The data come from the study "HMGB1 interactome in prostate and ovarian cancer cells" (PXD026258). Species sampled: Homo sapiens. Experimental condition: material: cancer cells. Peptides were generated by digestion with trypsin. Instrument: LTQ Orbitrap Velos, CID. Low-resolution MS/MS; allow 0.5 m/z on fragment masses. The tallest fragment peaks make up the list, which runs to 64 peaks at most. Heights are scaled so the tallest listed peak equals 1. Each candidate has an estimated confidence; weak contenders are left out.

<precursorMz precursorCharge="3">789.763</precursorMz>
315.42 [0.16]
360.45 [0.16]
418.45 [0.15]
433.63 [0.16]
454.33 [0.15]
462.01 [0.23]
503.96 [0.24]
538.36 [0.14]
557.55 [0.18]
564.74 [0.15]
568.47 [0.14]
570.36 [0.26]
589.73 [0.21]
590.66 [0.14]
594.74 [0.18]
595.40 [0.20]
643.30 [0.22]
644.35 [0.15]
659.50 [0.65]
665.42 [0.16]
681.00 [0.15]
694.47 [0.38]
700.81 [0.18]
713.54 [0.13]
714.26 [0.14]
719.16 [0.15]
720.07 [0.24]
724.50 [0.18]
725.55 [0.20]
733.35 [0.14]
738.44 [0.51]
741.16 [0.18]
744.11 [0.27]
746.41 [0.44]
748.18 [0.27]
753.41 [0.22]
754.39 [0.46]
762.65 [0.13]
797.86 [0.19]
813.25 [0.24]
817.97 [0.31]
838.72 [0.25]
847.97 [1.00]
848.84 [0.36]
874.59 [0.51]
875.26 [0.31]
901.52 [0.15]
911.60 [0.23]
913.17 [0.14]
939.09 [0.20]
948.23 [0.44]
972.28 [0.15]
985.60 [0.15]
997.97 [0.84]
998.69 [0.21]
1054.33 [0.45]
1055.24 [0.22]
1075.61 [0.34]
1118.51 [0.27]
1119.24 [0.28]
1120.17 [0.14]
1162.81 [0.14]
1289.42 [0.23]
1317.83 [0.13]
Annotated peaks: 570.36 -> b7 | 733.35 -> b8 | 1075.61 -> b12 | 538.36 -> b12 2+ | 594.74 -> b13 2+ | 1317.83 -> b14 | 659.50 -> b14 2+ | 741.16 -> b15 2+ | 797.86 -> b16 2+ | 847.97 -> b17 2+ | 948.23 -> b19 2+ | 997.97 -> b20 2+ | 1054.33 -> b21 2+ | 1118.51 -> b22 2+ | 874.59 -> b18-H2O 2+ | 939.09 -> b19-H2O 2+
Plausible peptides:
1) VGATAAVYSAAILEYLTAEVLEL	0.60
Neutral mass: 2366.267 Da